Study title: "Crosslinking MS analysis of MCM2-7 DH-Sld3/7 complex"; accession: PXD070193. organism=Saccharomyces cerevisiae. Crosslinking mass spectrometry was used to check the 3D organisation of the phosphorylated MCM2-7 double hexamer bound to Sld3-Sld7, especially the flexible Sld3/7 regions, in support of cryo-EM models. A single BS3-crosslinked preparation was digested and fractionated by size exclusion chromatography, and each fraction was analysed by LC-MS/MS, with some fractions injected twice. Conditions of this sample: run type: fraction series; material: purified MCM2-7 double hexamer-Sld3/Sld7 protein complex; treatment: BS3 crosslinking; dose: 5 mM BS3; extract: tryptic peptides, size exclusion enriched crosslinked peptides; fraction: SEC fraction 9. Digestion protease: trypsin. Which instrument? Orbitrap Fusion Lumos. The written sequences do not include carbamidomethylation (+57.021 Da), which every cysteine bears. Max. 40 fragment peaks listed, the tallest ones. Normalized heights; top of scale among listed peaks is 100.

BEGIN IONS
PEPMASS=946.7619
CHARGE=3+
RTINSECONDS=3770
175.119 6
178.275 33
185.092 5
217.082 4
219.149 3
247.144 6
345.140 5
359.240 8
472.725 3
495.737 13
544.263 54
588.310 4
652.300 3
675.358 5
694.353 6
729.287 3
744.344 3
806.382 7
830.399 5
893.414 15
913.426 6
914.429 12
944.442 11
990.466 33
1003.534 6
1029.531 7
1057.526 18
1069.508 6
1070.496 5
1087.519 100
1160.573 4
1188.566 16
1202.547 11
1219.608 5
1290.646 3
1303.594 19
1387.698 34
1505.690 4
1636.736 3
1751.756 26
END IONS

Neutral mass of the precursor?
2837.264 Da, which is the difference m/z − 1.00728 multiplied by 3.

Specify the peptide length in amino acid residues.
The peptide is 25 residues long.

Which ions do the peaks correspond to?
175.119 (y(1)), 359.240 (y(3)), 588.310 (y(5)), 806.382 (y(7)), 893.414 (y(8)), 990.466 (y(9)), 495.737 (y(9)^2+), 1087.519 (y(10)), 544.263 (y(10)^2+), 1202.547 (y(11)), 345.140 (b(3)), 830.399 (b(7)), 944.442 (b(8)), 472.725 (b(8)^2+), 1057.526 (b(9)), 1188.566 (b(10)), 1303.594 (b(11)), 652.300 (b(11)^2+), 1505.690 (b(13)), 1636.736 (b(14)), 1751.756 (b(15)), 1069.508 (y(10)-H2O), 1070.496 (y(10)-NH3), 744.344 (b(13)-H2O^2+), 1029.531 (a(9)), 1160.573 (a(10)), 185.092 (PS internal), 217.082 (SE internal)

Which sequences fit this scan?
#1 TNEIRSENLMDTTMDPPSSMNDALR (confidence 99%)

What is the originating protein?
DNA replication licensing factor MCM7 (MCM7, P38132), residues 158 to 182.

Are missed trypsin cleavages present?
1, located after R5.

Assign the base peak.
That peak, m/z 1087.519, is y(10): the last 10 residues (PPSSMNDALR), charge 1+.

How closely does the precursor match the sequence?
Taking 946.7616 as the calculated m/z, the error equals +0.3 ppm.